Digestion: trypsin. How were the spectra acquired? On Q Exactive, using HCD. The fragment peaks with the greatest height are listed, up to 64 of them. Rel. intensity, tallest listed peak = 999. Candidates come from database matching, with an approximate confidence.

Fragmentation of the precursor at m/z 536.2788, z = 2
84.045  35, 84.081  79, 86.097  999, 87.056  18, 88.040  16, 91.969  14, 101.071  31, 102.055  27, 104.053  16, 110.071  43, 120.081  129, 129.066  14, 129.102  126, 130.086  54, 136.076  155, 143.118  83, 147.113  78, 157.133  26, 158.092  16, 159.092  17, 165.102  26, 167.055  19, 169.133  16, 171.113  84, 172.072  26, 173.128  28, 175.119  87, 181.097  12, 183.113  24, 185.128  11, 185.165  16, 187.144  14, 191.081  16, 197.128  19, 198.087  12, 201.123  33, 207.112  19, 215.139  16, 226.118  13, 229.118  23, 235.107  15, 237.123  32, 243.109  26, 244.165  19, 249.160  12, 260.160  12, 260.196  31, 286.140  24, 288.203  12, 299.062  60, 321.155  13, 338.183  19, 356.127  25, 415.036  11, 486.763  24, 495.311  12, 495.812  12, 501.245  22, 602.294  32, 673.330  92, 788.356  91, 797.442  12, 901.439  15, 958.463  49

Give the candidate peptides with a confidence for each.
IGIDATYYR, probability 0.99

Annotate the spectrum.
imm. L/I at 86.097, imm. D at 88.040, imm. Y at 136.076, a2 at 143.118, y1-NH3 at 158.092, b2 at 171.113, y1 at 175.119, ID-CO internal at 201.123, ID internal at 229.118, GID internal at 286.140, y2-NH3 at 321.155, y2 at 338.183, y3 at 501.245, y4 at 602.294, y5 at 673.330, y6 at 788.356, y7 at 901.439, y8 at 958.463